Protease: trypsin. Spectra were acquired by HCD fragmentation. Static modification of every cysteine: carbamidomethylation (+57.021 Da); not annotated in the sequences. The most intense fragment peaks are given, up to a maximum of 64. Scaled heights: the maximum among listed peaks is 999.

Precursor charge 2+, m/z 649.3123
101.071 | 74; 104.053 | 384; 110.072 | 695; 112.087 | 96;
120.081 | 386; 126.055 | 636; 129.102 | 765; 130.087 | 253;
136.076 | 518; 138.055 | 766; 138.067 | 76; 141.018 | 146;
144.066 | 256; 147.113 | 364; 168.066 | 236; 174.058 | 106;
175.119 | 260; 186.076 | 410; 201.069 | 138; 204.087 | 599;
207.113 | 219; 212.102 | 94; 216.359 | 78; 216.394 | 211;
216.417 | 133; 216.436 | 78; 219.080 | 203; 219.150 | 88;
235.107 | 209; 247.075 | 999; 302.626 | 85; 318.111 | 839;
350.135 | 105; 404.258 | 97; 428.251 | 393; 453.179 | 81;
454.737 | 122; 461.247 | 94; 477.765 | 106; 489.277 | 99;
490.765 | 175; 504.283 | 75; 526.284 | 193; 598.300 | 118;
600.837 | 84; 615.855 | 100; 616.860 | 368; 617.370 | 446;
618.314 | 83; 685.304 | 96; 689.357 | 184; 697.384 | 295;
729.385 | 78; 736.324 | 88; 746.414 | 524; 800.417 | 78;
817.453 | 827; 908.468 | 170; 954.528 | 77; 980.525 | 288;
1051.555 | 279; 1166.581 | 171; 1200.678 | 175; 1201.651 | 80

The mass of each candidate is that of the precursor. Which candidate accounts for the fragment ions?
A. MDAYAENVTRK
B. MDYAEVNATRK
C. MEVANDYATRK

The answer is A, MDAYAENVTRK. Matched b and y ions stand at 12 for A, 7 for B and 3 for C.

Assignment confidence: 0.99
What each peak is:
| m/z | ion |
|---|---|
| 147.113 | y1 |
| 404.258 | y3 |
| 617.370 | y5 |
| 746.414 | y6 |
| 817.453 | y7 |
| 980.525 | y8 |
| 490.765 | y8^2+ |
| 1051.555 | y9 |
| 526.284 | y9^2+ |
| 1166.581 | y10 |
| 247.075 | b2 |
| 318.111 | b3 |
| 129.102 | y1-H2O |
| 130.087 | y1-NH3 |
| 729.385 | y6-NH3 |
| 800.417 | y7-NH3 |
| 219.080 | a2 |
| 207.113 | internal AY-CO |
| 235.107 | internal AY |
| 350.135 | internal DAY |
| 104.053 | immonium M |
| 112.087 | immonium R-NH3 |
| 136.076 | immonium Y |